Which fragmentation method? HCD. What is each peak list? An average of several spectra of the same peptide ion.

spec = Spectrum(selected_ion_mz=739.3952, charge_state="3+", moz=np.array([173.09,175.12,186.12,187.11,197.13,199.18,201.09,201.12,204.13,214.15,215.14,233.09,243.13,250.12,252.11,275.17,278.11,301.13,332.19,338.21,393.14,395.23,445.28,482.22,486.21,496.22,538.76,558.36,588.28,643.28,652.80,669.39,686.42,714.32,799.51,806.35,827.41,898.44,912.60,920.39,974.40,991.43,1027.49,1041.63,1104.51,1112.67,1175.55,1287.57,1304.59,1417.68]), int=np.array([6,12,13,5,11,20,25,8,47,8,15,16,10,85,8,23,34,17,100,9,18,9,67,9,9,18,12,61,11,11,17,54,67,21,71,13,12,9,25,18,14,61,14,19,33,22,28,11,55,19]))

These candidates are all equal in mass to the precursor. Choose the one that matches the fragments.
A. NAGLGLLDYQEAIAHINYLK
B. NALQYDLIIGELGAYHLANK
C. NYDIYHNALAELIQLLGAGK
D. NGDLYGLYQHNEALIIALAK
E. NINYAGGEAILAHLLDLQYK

C, NYDIYHNALAELIQLLGAGK. The b and y ions that match come to 0 for A, 2 for B, 22 for C, 0 for D and 0 for E.

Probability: 99%
Matched peaks: 173.09 -> internal-AE-CO; 186.12 -> y2-H2O+; 187.11 -> y2-NH3+; 201.09 -> internal-AE; 204.13 -> y2+; 215.14 -> internal-EL-CO; 243.13 -> internal-EL; 250.12 -> a2+; 252.11 -> internal-HN; 275.17 -> y3+; 278.11 -> b2+; 301.13 -> internal-YH; 332.19 -> y4+; 393.14 -> b3+; 445.28 -> y5+; 486.21 -> internal-YHNA; 496.22 -> b8++; 558.36 -> y6+; 588.28 -> b10++; 652.80 -> b11++; 669.39 -> y7-NH3+; 686.42 -> y7+; 799.51 -> y8+; 806.35 -> b6+; 912.60 -> y9+; 920.39 -> b7+; 974.40 -> b8-NH3+; 991.43 -> b8+; 1041.63 -> y10+; 1104.51 -> b9+; 1112.67 -> y11+; 1175.55 -> b10+; 1287.57 -> b11-NH3+; 1304.59 -> b11+; 1417.68 -> b12+